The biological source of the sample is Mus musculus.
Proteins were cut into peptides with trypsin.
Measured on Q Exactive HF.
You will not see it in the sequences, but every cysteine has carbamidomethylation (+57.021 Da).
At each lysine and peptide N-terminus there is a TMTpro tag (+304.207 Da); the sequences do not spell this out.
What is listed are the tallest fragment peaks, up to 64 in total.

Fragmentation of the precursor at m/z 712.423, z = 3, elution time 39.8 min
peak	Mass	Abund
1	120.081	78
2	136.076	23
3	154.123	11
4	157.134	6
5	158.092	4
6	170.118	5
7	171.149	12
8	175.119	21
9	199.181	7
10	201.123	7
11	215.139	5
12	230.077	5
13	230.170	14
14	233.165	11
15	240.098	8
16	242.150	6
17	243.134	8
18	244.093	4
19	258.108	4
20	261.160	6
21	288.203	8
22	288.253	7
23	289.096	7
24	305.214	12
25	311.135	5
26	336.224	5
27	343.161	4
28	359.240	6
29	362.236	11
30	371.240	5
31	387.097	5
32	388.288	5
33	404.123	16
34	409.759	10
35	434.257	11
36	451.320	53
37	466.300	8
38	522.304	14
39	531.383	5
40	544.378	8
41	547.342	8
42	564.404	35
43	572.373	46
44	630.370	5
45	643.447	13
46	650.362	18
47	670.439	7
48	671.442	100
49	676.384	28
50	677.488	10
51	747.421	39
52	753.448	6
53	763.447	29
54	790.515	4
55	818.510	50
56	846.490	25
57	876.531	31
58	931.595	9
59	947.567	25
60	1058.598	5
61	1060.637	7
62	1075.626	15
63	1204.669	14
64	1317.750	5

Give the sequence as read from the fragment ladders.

Precursor m/z 712.423, charge 3+, neutral mass 2134.247 Da.

y ladder from the C-terminus, baseline water + proton = 19.018:
y1 175.119: +156.101 = R
y2 288.203: +113.084 = L/I
y3 359.240: +71.037 = A
y4 522.304: +163.064 = Y
y5 650.362: +128.058 = Q
y6 763.447: +113.085 = L/I
y7 876.531: +113.084 = L/I
y8 947.567: +71.036 = A
y9 1075.626: +128.059 = Q
y10 1204.669: +129.043 = E
y11 1317.750: +113.081 = L/I
Beyond the last y ion, up to the whole peptide (MH+): 817.50 = a stretch of undetermined residues

b ladder (N-terminus first), start = proton (1.007):
b1 362.236: +361.229 = G with the terminal +304.21
b3 572.373: +210.137 = possibly L/I + P (order not shown)
b4 671.442: +99.069 = V
b5 818.510: +147.068 = F
b6 931.595: +113.085 = L/I
b7 1060.637: +129.042 = E

Partial sequence: G[210.137 Da]VFLEQALLQYALR. Each L may be isoleucine.

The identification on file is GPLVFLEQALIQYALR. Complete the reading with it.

210.137 = PL (calculated 210.137)
Peptide mass: 2134.248 Da (calculated).

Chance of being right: 99%
Fragment assignments: 671.44 b4, 120.08 immonium F, 818.51 b5, 572.37 b3, 876.53 y7, 763.45 y6, 947.57 y8, 136.08 immonium Y, 175.12 y1, 650.36 y5, 1075.63 y9, 1204.67 y10, 522.30 y4, 643.45 a4, 305.21 tag ion, 233.17 internal-FL-CO, 362.24 b1, 931.60 b6, 240.10 internal-EQ-H2O, 243.13 internal-LE, 288.20 y2, 544.38 a3, 1060.64 b7, 261.16 internal-FL, 359.24 y3, 242.15 internal-IQ, 1317.75 y11, 215.14 internal-LE-CO, 1058.60 y9-NH3, 258.11 internal-EQ, 158.09 y1-NH3, 790.52 a5
Another precursor seems to contribute: ELEAVCQDVLSLLDNYLIK (4+, m/z 711.65): 451.32 y1, 547.34 b2, 564.40 y2, 676.38 b3, 677.49 y3, 747.42 b4, 846.49 b5